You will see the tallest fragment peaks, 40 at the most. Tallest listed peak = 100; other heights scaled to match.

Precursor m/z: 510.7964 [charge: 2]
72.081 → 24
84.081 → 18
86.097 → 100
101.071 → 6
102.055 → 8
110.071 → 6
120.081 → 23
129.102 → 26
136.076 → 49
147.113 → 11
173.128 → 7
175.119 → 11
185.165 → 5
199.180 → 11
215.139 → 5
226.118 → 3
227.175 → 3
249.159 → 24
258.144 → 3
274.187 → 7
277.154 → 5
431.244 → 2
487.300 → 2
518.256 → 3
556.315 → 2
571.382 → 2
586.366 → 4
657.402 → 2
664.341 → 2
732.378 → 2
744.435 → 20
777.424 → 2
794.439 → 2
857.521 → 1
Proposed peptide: YISAVVNVR
Reliability: 99%
Monoisotopic mass: 1019.5764 Da; Measured neutral mass: 1019.578 Da
Labelled peaks: {"imm V": 72.081, "imm L/I": 86.097, "imm Y": 136.076, "y1": 175.119, "a2": 249.159, "SAV internal": 258.144, "y2": 274.187, "b2": 277.154, "y4": 487.300, "y5": 586.366, "y6": 657.402, "y7": 744.435, "y8": 857.521}

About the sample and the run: The enzyme used for digestion was trypsin. The mass spectrometer used for acquisition was Q Exactive HF.